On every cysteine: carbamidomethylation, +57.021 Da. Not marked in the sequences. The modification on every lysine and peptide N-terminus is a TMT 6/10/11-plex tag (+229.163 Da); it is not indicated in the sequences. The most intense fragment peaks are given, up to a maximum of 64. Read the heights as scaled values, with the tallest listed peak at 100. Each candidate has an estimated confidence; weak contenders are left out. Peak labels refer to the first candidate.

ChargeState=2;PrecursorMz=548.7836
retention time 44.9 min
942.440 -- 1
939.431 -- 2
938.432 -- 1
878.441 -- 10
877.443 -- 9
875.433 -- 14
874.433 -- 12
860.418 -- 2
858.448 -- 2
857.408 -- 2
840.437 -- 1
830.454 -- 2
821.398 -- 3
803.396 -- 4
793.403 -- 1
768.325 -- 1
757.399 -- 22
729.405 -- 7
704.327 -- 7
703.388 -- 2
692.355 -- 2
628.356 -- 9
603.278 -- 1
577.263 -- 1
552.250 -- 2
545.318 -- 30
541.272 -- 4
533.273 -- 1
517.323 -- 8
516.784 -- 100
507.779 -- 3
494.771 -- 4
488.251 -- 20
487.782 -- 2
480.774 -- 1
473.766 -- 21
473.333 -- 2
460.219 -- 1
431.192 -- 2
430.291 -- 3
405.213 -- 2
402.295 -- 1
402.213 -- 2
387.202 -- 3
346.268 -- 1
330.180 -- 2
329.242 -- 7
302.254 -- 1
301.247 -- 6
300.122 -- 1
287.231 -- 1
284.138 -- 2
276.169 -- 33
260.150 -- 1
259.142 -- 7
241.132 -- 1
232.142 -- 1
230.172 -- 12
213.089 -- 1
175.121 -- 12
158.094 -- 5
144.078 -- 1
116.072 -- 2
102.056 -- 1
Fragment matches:
y1 +R	175.12
y2 +T	276.17
y3 +E	405.21
y4 +M(+15.99)	552.25
y6 +TD	768.33
b1 +V	329.24
b2 +T	430.29
b3 +D	545.32
b4 +M(+15.99)	692.36
b5 +E	821.40
y1-17	158.09
y2-17	259.14
y3-18	387.20
y4-64	488.25
y5-64	603.28
y6-64	704.33
b4-64	628.36
b5-64	757.40
b5-18	803.40
b6-64	858.45
a1	301.25
a2	402.30
a3	517.32
a5	793.40
precursor-64(2+)	516.78
immonium E	102.06
tag ion	230.17
Possible sequences:
#1 VTDM(+15.99)ETR, 99%
Calculated mass: 1095.5433 Da | Neutral mass: 1095.553 Da | Order not fixed by the main ion series: none

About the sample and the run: In terms of species, the sample is from Desulfitobacterium hafniense DCB-2. Sample details: strain: DCB-2; material: cells; extract: OFF-Gel peptide fraction; fraction: 01. Digested with trypsin. The instrument was Orbitrap Fusion Lumos, and the fragmentation method was HCD.